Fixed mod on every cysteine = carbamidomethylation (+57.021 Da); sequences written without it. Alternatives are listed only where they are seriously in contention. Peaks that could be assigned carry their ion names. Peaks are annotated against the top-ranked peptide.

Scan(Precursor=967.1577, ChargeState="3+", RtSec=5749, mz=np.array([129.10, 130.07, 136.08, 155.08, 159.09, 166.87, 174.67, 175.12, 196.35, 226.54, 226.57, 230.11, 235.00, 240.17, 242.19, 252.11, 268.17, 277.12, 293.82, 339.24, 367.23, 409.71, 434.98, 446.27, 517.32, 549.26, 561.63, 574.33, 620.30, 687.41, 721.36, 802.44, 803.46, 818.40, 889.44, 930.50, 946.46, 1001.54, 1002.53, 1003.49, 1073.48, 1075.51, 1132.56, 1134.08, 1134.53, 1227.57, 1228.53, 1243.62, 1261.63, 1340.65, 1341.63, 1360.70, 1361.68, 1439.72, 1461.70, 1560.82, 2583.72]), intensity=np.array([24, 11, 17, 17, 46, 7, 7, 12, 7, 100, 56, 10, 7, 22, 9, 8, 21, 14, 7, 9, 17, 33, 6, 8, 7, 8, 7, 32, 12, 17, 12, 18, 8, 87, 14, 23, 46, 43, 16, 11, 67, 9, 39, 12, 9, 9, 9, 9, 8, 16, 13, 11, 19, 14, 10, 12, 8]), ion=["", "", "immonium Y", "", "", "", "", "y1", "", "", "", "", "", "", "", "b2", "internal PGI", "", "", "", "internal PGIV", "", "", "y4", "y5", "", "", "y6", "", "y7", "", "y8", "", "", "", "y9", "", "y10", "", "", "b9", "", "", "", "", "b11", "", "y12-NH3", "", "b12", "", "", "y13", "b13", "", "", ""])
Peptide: HNITVNCYAPGIVVTQMAQDLGAGLTR [99%]
Elemental formula: C124H203N37O39S2 | Calculated mass: 2898.4480 Da | Error: +1.1 ppm | Matched intensity: 32% | Bond coverage: 14 of 26 | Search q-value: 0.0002

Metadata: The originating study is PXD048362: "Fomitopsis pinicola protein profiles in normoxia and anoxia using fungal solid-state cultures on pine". The sample analysed here came from Fomitopsis pinicola. Enzyme: trypsin. Acquired on Orbitrap Exploris 480.